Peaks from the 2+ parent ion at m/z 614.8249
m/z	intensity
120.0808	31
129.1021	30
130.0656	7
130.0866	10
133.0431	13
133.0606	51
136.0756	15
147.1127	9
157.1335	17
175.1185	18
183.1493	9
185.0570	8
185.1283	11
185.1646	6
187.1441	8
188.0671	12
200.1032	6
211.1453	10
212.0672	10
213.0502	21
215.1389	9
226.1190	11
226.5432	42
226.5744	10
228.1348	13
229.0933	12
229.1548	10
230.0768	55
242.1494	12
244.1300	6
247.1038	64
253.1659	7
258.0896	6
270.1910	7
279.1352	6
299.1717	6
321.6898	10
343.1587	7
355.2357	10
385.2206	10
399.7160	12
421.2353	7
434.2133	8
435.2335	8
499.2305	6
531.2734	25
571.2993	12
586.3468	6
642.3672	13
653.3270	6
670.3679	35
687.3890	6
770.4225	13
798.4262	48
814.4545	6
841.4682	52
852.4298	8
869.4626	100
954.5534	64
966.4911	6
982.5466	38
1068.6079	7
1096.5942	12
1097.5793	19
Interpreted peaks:
133.0606 y1
157.1335 internal AI-CO
185.1283 internal AI
200.1032 internal QA
228.1348 internal VQ
229.0933 y2-H2O
230.0768 y2-NH3
247.1038 y2
253.1659 b2-NH3
270.1910 b2
299.1717 internal VQA
343.1587 y3-NH3
385.2206 b3
399.7160 b6²⁺
435.2335 b7²⁺
571.2993 b4
670.3679 b5
798.4262 b6
841.4682 a7
852.4298 b7-NH3
869.4626 b7
954.5534 a8
982.5466 b8
1096.5942 b9
Likeliest peptide: IRDWVQAINN
How sure: confident, 99%
Mods: none
Elemental formula: C54H85N17O16
Bonds covered: 8 of 9
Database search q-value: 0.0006
Protein's organism: Fervidobacterium changbaicum
Measured neutral mass: 1227.635 Da

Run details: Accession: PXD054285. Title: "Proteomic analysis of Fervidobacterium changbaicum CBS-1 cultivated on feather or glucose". Source organism: Fervidobacterium changbaicum. Sample conditions: strain: CBS-1; genome: CP026721. Enzyme: trypsin. The measurements were made on Orbitrap Exploris 480.